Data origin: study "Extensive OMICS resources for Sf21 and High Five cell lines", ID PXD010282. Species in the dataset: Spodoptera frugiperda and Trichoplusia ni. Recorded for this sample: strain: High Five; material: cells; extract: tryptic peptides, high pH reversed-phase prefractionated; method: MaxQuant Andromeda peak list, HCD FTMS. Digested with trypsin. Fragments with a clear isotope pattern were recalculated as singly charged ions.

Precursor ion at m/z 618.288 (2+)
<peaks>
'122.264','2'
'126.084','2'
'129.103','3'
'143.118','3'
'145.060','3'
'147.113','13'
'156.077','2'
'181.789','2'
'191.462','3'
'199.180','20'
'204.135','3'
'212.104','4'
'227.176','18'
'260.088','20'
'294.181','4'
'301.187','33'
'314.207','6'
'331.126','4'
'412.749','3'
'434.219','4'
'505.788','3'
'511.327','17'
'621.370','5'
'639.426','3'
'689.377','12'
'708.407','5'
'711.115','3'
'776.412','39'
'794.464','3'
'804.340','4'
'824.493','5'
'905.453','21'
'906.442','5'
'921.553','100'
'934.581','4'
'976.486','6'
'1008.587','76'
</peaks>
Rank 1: SGDAESALAVC[Carbamidomethyl]R - 0.99
Backbone bonds with an ion: 6 of 11
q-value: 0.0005
Precursor neutral mass: 1234.561 Da
Order not fixed by the main ion series: S1-G2, A7-A9, V10-R12
Marked peaks: y3 = 434.22, y6 = 689.38, y7 = 776.41, y8 = 905.45, y9 = 976.49, b2 = 145.06, b3 = 260.09, b4 = 331.13